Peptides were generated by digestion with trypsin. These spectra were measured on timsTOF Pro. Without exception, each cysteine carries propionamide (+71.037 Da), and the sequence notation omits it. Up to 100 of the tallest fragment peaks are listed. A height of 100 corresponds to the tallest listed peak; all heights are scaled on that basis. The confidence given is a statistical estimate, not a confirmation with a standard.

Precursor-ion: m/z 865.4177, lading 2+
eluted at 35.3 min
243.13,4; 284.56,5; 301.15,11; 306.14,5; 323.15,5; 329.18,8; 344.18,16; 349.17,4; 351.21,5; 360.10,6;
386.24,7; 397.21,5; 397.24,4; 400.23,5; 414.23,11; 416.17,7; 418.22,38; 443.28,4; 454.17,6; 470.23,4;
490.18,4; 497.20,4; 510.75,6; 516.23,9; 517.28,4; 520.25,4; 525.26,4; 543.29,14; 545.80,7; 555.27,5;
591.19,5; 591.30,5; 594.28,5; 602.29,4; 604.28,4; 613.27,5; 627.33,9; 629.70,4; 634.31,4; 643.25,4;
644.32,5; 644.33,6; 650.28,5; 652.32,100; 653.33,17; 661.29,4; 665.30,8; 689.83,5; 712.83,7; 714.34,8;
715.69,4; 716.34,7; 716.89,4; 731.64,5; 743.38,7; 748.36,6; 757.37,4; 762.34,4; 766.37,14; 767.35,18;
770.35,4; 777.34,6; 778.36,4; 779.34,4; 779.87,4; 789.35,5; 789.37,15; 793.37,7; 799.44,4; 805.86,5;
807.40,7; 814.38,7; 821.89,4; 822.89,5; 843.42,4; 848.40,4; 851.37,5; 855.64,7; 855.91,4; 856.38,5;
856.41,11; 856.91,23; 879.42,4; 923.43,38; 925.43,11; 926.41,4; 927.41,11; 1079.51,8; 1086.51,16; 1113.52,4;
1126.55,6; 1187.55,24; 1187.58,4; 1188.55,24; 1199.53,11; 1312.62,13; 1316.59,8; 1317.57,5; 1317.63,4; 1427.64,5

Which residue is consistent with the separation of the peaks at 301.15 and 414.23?
The match is leucine or isoleucine (L/I): gap 113.08, residue mass 113.08.

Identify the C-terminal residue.
Lysine, K.

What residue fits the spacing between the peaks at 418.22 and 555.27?
Peak-to-peak difference 137.05; matches histidine (H), residue mass 137.06.

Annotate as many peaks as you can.
y3 at 418.22; y4 at 555.27; y5 at 652.32; y6 at 767.35; y8 at 923.43; y9 at 1086.51; y10 at 1187.55; y10++ at 594.28; y11 at 1316.59; b3 at 301.15; b4 at 414.23; b5 at 543.29; b6 at 644.33; b7 at 807.40; b12 at 1312.62; y7-H2O at 848.40; y11-NH3++ at 650.28; b4-NH3 at 397.21; b5-H2O at 525.26; b7-H2O at 789.37; prec-H2O++ at 856.41; prec-NH3++ at 856.91; int. TLE at 344.18; y10 isotope at 1188.55

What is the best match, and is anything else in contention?
AQTLETYGVDPHPCK (high, 99%)